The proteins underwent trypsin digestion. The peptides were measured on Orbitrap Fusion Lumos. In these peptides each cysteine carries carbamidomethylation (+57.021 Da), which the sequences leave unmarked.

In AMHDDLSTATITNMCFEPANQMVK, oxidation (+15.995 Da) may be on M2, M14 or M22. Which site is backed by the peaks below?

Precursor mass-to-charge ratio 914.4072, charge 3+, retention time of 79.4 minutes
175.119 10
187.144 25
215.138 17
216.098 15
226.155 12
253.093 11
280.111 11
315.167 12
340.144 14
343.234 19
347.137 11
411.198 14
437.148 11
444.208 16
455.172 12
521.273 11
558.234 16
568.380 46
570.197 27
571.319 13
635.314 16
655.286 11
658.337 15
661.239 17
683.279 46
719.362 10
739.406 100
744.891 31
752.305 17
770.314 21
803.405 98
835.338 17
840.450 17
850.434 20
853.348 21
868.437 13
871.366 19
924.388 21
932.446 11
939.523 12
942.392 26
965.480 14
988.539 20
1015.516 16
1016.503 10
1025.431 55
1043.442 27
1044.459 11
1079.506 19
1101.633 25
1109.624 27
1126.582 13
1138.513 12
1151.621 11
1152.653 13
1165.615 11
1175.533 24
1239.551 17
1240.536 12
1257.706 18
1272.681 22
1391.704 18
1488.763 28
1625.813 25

AMHDDLSTATITNMCFEPANQM[Oxidation]VK, modified at M22. ion(s): y5 at 635.314, y7 at 803.405 and y9 at 1079.506 | fits: M22 | does not fit: M14. Take b6 at 683.279, y7 at 803.405 and b10 at 1043.442: this evidence fits M22 and not M2.

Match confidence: near certain
Peak labels: 340.144 is b3, 347.137 is int. TNM, 411.198 is int. PANQ, 437.148 is int. CFE, 455.172 is b4, 521.273 is y4, 558.234 is int. PANQM[Oxidation], 570.197 is b5, 571.319 is y5-CH4SO, 635.314 is y5, 655.286 is a6, 683.279 is b6, 739.406 is y7-CH4SO, 752.305 is b7-H2O, 770.314 is b7, 803.405 is y7, 853.348 is b8-H2O, 871.366 is b8, 924.388 is b9-H2O, 932.446 is y8, 942.392 is b9, 1015.516 is y9-CH4SO, 1025.431 is b10-H2O, 1043.442 is b10, 1079.506 is y9, 1138.513 is b11-H2O, 1239.551 is y10